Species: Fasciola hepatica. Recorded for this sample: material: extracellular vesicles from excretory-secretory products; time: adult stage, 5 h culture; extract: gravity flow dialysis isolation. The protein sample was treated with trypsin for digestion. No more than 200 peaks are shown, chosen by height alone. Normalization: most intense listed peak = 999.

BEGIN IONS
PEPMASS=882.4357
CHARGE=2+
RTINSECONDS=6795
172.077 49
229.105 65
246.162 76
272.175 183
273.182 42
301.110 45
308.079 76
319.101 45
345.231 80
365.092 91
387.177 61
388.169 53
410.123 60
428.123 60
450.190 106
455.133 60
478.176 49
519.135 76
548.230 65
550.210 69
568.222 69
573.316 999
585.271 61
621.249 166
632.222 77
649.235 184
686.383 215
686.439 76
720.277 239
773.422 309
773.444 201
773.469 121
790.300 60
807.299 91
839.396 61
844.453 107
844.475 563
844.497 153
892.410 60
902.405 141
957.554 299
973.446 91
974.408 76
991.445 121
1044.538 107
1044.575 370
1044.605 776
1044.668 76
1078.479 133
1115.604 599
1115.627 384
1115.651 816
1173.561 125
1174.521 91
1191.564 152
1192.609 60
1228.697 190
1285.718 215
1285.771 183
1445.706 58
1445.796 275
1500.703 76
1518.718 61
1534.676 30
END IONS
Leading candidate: GNM[Oxidation]C[Carbamidomethyl]GIASLASLPMVAR
Assignment confidence: confident
Elemental formula: C72H126N22O23S3 | Calculated monoisotopic mass: 1762.8528 Da | Precursor mass error: +2.3 ppm | Share of listed intensity explained: 47% | Cleavages seen: 11 of 16 | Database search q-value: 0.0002 | Measured neutral mass: 1762.857 Da | Order not shown by the fragments: G1-C4, P13-M14, A16-R17
Matched peaks: 345.231 (y3+), 478.176 (internal-M[Oxidation]C[Carbamidomethyl]GI), 519.135 (b5-NH3+), 573.316 (y5+), 621.249 (a6+), 632.222 (b6-NH3+), 649.235 (b6+), 720.277 (b7+), 773.444 (y7+), 790.300 (b8-NH3+), 807.299 (b8+), 844.475 (y8+), 957.554 (y9+), 974.408 (b10-NH3+), 991.445 (b10+), 1044.575 (y10+), 1078.479 (b11+), 1115.627 (y11+), 1173.561 (b12-H2O+), 1174.521 (b12-NH3+), 1191.564 (b12+), 1228.697 (y12+), 1285.718 (y13+), 1500.703 (b15-H2O+), 1518.718 (b15+)